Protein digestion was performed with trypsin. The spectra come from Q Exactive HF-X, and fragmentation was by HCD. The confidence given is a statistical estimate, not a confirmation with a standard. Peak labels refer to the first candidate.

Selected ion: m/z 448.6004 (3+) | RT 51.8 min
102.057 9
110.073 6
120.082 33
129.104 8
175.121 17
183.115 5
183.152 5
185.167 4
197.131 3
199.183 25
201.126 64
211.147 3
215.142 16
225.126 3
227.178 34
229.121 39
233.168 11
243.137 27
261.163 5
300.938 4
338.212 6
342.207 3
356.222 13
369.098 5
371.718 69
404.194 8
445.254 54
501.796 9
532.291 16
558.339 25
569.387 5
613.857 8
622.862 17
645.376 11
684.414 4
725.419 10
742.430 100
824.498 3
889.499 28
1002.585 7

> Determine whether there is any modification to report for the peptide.
No, none.

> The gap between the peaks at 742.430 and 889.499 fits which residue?
The gap amounts to 147.069; the matching residue is phenylalanine (F) at residue mass 147.068.

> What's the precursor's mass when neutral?
Taking the proton mass 1.00728 off the m/z and then multiplying by 3 gives 1342.779 Da.

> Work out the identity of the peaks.
immonium E at 102.06, immonium F at 120.08, y1+ at 175.12, int PL-CO at 183.15, int LL-CO at 199.18, a2+ at 201.13, int PL at 211.15, int EL-CO at 215.14, int EL-H2O at 225.13, int LL at 227.18, b2+ at 229.12, int LF-CO at 233.17, int EL at 243.14, int LF at 261.16, int ELL-H2O at 338.21, b3+ at 342.21, int ELL at 356.22, y6++ at 371.72, y3+ at 404.19, y7++ at 445.25, y8++ at 501.80, y4+ at 532.29, y9++ at 558.34, y10-H2O++ at 613.86, y10++ at 622.86, y5+ at 645.38, y6+ at 742.43, y7+ at 889.50, y8+ at 1002.59

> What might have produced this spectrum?
VELLFPLKNDR, 99%